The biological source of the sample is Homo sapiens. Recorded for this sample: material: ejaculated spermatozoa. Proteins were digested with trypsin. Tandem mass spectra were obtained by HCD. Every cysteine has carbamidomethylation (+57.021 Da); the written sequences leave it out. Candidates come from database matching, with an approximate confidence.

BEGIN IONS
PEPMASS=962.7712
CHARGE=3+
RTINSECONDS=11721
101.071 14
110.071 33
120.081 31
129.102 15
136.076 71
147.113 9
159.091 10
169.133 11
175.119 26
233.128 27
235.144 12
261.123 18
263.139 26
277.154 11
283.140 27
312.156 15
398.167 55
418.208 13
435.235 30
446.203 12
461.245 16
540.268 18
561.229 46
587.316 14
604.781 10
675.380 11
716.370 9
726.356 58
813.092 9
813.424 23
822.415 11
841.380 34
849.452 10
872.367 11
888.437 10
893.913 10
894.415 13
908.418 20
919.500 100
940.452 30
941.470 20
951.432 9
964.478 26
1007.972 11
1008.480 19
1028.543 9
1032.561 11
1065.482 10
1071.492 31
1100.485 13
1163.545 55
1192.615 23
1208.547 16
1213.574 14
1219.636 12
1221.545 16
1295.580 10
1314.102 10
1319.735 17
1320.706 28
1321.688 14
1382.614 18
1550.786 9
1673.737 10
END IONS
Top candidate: YPGQDPVDLDIYQSSHMVDYQPYR
How sure: confident, 98%
Alternatives: none
Mods: none
Monoisotopic mass: 2885.2967 Da
Precursor mass error: -1.7 ppm
Explained intensity: 60%
Bond coverage: 17 of 23
Taxon: Homo sapiens
Order taken from the database: Y1-P2, G3-Q4, P6-V7, Y12-Q13, Y20-Q21, P22-Y23
What each peak is: 101.071 imm(Q) | 110.071 imm(H) | 136.076 imm(Y) | 175.119 y1 | 233.128 a2 | 261.123 b2 | 277.154 internal-IY | 283.140 internal-PGQ | 312.156 internal-DPV | 398.167 internal-PGQD | 418.208 y3-NH3 | 435.235 y3 | 446.203 b4 | 540.268 internal-PVDLD | 561.229 b5 | 604.781 y9++ | 726.356 y5 | 841.380 y6 | 893.913 y14++ | 894.415 y14++ M+1 | 908.418 b16++ | 940.452 y7 | 951.432 y15++ | 1007.972 y16++ | 1008.480 y16++ M+1 | 1065.482 y17++ | 1071.492 y8 | 1100.485 b10 | 1163.545 y19++ | 1208.547 y9 | 1213.574 b11 | 1295.580 y10 | 1382.614 y11 | 1673.737 y13